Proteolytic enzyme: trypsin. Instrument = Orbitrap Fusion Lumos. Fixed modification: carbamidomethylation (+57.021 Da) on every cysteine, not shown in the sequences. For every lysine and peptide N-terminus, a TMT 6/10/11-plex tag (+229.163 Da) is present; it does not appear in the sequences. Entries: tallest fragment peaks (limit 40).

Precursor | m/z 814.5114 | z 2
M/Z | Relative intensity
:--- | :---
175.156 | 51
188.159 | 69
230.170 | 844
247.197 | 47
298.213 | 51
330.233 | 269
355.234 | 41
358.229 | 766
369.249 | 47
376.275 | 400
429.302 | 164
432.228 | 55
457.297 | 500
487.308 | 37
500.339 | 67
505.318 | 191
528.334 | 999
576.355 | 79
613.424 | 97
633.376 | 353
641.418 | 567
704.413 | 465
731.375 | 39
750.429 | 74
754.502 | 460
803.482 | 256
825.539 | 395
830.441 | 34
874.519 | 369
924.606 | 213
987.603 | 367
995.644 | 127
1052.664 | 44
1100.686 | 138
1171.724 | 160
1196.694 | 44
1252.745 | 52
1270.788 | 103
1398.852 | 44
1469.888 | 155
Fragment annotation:
whole tag: 230.170
AIL internal: 298.213
a1: 330.233
LAVA internal: 355.234
b1: 358.229
AILA internal: 369.249
y1: 376.275
a2: 429.302
b2: 457.297
y2-H2O: 487.308
a3: 500.339
y2: 505.318
b3: 528.334
y3: 576.355
a4: 613.424
y4: 633.376
b4: 641.418
y5: 704.413
b5: 754.502
y6: 803.482
b6: 825.539
y7: 874.519
b7: 924.606
y8: 987.603
b8: 995.644
b9: 1052.664
y9: 1100.686
y10: 1171.724
b11: 1252.745
y11: 1270.788
Potential peptides:
1. QVAILAVAGAEK (prob. 0.99)
PTMs: only the fixed ones
Chemical formula: C68[13C]8H132N16[15N]2O20
Theoretical neutral mass: 1627.0074 Da
Error: +0.5 ppm
Matched intensity: 93%
Bonds covered: 11 of 11